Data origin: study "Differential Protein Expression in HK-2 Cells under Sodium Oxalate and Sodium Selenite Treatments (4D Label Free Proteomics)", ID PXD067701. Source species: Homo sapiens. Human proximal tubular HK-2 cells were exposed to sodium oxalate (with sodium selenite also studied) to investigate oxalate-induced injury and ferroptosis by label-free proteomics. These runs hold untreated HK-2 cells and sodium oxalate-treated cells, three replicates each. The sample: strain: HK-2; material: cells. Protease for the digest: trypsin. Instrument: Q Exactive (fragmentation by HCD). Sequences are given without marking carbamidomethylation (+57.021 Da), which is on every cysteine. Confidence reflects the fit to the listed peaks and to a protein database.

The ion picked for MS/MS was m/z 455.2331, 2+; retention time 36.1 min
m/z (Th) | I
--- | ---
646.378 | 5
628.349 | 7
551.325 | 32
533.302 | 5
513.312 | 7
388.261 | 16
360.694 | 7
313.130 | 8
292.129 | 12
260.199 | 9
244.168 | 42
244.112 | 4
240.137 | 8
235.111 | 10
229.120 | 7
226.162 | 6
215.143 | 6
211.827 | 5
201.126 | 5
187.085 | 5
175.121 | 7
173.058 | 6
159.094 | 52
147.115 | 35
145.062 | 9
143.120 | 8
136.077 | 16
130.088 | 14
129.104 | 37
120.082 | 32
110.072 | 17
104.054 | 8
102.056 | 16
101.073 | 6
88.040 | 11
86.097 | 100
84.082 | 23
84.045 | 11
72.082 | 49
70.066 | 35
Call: DGWYGALK
Assignment confidence: 99%
Competing matches: none
PTMs: none
Molecular formula: C43H60N10O12
Cleavages seen: 5 of 7
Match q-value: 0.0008
Protein match: Tight junction protein 1 (TJP1, Q07157)
Taxon: Homo sapiens
Specificity: one end was not made by the enzyme
Order not shown by the fragments: D1-G2, G5-A6
Interpreted peaks:
* 84.082 = Imm-K-NH3
* 86.097 = Imm-L/I
* 88.040 = a1
* 129.104 = y1-H2O
* 130.088 = y1-NH3
* 136.077 = Imm-Y
* 145.062 = a2
* 147.115 = y1
* 159.094 = Imm-W
* 173.058 = b2
* 244.112 = internal-GW
* 260.199 = y2
* 360.694 = y6-NH3++
* 388.261 = y4
* 551.325 = y5